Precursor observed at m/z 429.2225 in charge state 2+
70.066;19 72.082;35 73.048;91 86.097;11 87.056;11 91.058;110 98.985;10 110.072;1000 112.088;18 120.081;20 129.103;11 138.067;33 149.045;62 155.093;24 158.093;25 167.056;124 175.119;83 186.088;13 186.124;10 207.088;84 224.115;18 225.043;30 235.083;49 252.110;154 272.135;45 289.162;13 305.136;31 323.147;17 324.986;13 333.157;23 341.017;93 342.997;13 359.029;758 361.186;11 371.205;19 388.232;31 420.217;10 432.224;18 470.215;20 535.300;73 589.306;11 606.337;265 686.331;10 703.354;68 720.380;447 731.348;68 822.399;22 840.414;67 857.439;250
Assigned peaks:
immonium V	72.082
immonium N	87.056
immonium H	110.072
immonium R-NH3	112.088
immonium F	120.081
y(1)-NH3+	158.093
y(1)+	175.119
int(NA)	186.088
a(2)+	224.115
b(2)-NH3+	235.083
b(2)+	252.110
y(2)-NH3+	272.135
y(2)+	289.162
b(3)-H2O+	305.136
b(3)+	323.147
int(NAF)	333.157
int(FVN)	361.186
y(3)-NH3+	371.205
y(3)+	388.232
precursor-H2O++	420.217
int(NAFV)	432.224
b(4)+	470.215
y(4)+	535.300
y(5)-NH3+	589.306
y(5)+	606.337
y(6)-NH3+	703.354
y(6)+	720.380
precursor+	857.439
Likeliest peptide: HNAFVNR
Assignment confidence: very high
Other contenders: none
Modifications: none
Calculated monoisotopic mass: 856.4304 Da
Bond coverage: 6 of 6
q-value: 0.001
Protein's organism: Enterobacter cloacae
Order not shown by the fragments: none

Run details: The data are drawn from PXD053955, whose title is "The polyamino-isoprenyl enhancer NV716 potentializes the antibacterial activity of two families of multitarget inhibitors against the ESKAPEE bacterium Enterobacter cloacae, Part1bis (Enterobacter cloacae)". The sample was sourced from Enterobacter cloacae. Proteins were subjected to digestion with trypsin. The experiment used Q Exactive Plus as its mass spectrometer. Fragment peaks have been charge-reduced to 1+ wherever their charge could be determined.